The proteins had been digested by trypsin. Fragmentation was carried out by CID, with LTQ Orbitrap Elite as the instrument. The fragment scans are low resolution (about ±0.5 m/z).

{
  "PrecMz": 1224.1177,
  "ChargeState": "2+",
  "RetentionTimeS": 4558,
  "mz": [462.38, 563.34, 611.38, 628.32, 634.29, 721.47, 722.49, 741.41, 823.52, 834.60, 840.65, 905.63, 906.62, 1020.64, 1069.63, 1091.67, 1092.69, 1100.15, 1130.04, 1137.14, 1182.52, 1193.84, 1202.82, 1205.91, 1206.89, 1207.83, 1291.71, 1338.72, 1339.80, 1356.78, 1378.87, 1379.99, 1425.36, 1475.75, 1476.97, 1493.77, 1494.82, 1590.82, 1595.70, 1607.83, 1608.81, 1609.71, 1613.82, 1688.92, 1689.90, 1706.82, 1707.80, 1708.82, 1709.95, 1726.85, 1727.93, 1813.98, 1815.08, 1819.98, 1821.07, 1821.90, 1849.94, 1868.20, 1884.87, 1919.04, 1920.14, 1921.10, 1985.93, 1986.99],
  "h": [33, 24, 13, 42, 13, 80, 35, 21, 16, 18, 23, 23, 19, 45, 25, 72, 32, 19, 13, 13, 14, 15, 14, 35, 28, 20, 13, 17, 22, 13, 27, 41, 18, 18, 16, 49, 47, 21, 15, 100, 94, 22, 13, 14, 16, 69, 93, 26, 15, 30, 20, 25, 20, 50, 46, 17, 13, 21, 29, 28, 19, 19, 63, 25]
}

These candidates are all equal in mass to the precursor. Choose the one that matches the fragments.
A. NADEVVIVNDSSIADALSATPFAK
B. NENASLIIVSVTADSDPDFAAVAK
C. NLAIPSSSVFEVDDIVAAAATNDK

(A)
b and y ions with a match: 25 for A, 5 for B and 0 for C.

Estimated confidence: confident, 99%
Peak labels: 1607.83 [y16] | 1608.81 [y16+i] | 721.47 [y7] | 1091.67 [y11] | 1706.82 [y17] | 1985.93 [b20] | 1819.98 [y18] | 1493.77 [y15] | 1494.82 [y15+i] | 1821.07 [y18+i] | 1020.64 [y10] | 628.32 [b6] | 722.49 [y7+i] | 462.38 [y4] | 1092.69 [y11+i] | 1726.85 [b17] | 1884.87 [b19] | 1919.04 [y19] | 1378.87 [y14] | 1813.98 [b18] | 1986.99 [b20+i] | 1069.63 [b10] | 563.34 [y5] | 905.63 [y9] | 840.65 [b8] | 1339.80 [b13-17] | 741.41 [b7] | 1590.82 [y16-17] | 1727.93 [b17+i] | 1815.08 [b18+i] | 1920.14 [y19+i] | 834.60 [y8] | 1475.75 [y15-18] | 1338.72 [b13-18] | 1689.90 [y17-17] | 823.52 [b8-17] | 1595.70 [b16-18] | 1688.92 [y17-18] | 611.38 [b6-17] | 634.29 [y6] | 1356.78 [b13] | 1291.71 [y13] | 1613.82 [b16]